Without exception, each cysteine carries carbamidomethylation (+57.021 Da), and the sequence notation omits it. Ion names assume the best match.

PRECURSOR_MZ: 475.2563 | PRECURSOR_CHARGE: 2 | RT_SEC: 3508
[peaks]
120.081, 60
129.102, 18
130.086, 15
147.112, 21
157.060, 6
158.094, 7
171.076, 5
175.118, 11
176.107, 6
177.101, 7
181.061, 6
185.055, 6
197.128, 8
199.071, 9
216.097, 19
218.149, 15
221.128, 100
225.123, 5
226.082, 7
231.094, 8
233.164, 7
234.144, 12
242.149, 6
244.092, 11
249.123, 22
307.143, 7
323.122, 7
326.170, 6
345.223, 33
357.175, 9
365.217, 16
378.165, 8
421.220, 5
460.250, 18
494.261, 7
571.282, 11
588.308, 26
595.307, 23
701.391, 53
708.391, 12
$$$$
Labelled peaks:
* 175.12 = y1
* 345.22 = y3
* 460.25 = y4
* 588.31 = y5
* 701.39 = y6
* 249.12 = b2
* 158.09 = y1-NH3
* 571.28 = y5-NH3
* 221.13 = a2
* 216.10 = int QD-CO
* 242.15 = int LQ
* 244.09 = int QD
* 357.18 = int LQD
* 120.08 = Imm-F
ID: TFLQDLGR (99%)
Theoretical neutral mass: 948.5029 Da
Error: -5.1 ppm
Explained intensity: 60%
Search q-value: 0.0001
Protein: Etoposide-induced protein 2.4 (Ei24, Q61070)
Taxon: Mus musculus
Measured neutral mass: 948.498 Da
Order not shown by the fragments: T1-F2, L6-G7

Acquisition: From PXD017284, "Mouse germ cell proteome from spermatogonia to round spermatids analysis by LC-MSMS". Species sampled: Mus musculus. Recorded for this sample: material: male germ cells; fraction: fraction 3. The peptides result from digestion with trypsin. Recorded with HCD fragmentation (instrument: Q Exactive HF).